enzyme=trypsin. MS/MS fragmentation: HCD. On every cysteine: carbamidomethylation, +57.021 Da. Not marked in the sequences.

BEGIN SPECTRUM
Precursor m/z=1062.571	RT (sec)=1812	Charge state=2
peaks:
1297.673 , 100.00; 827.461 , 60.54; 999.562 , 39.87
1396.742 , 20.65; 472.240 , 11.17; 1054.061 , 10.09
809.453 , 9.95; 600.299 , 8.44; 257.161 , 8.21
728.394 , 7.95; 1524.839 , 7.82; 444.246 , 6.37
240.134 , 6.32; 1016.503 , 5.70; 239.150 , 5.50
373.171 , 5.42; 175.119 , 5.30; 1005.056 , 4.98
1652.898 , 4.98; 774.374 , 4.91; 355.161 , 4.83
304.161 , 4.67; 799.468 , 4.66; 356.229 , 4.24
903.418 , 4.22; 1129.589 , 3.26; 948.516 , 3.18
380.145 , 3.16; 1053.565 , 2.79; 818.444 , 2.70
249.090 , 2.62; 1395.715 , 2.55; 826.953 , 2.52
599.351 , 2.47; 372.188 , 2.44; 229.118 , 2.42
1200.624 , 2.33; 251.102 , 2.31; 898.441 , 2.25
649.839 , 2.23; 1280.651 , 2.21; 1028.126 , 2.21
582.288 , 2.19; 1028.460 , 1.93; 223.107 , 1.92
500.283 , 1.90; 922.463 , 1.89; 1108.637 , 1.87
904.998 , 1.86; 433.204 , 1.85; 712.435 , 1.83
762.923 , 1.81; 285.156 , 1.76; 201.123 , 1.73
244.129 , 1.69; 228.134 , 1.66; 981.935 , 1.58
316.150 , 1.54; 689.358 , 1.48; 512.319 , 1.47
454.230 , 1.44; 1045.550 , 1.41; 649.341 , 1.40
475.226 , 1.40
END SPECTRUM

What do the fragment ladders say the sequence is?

The precursor appears at m/z 1062.571 with charge 2+; its neutral mass is 2123.127 Da.

y ladder, read from the C-terminal end, beginning with water plus a proton (19.018):
y1 175.119: +156.101 = R
y2 304.161: +129.042 = E
y3 433.204: +129.043 = E
y? 774.374: +341.170 = a gap of unknown composition
y? 903.418: +129.044 = E
y? 1016.503: +113.085 = L/I
y? 1129.589: +113.086 = L/I
y? 1200.624: +71.035 = A
y? 1297.673: +97.049 = P
y? 1396.742: +99.069 = V
y? 1524.839: +128.097 = K
y? 1652.898: +128.059 = Q
MH+ minus the last y ion: 471.24 = a gap of unknown composition

b ions in order from the N-terminus, measured from a proton (1.007):
b2 229.118: +228.111 = a gap consistent with D + L/I, or E + V, or M + P
b3 316.150: +87.032 = S
b4 373.171: +57.021 = G
b5 472.240: +99.069 = V
b6 600.299: +128.059 = Q
b7 728.394: +128.095 = K
b8 827.461: +99.067 = V
b? 1108.637: +281.176 = a gap of unknown composition

Partial sequence: [228.111]SGVQKVPALLE[341.170]EER. Each L may be isoleucine.

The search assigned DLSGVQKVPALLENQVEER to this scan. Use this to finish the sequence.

228.111 Da is DL, whose residues add up to 228.111.
341.170 Da is NQV, whose residues add up to 341.170.
Its calculated mass is 2123.122 Da, and the precursor gives 2123.127.

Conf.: 99%
Labelled peaks:
y1: 175.119
a2: 201.123
internal VQ: 228.134
b2: 229.118
internal SGV: 244.129
internal QK: 257.161
internal GVQ: 285.156
y2: 304.161
b3: 316.150
b4-H2O: 355.161
internal VQK: 356.229
internal SGVQ: 372.188
b4: 373.171
y3: 433.204
a5: 444.246
b5-H2O: 454.230
b5: 472.240
b6-H2O: 582.288
b6: 600.299
y11++: 649.341
y11++ isotope: 649.839
b7: 728.394
y13++: 762.923
y6: 774.374
a8: 799.468
b8-H2O: 809.453
y14-NH3++: 818.444
y14++: 826.953
b8: 827.461
y7: 903.418
y16++: 904.998
y17++: 948.516
y18++: 1005.056
y8: 1016.503
precursor-H2O++: 1053.565
precursor-NH3++: 1054.061
b11: 1108.637
y9: 1129.589
y10: 1200.624
y11-NH3: 1280.651
y11: 1297.673
y12: 1396.742
y13: 1524.839
y14: 1652.898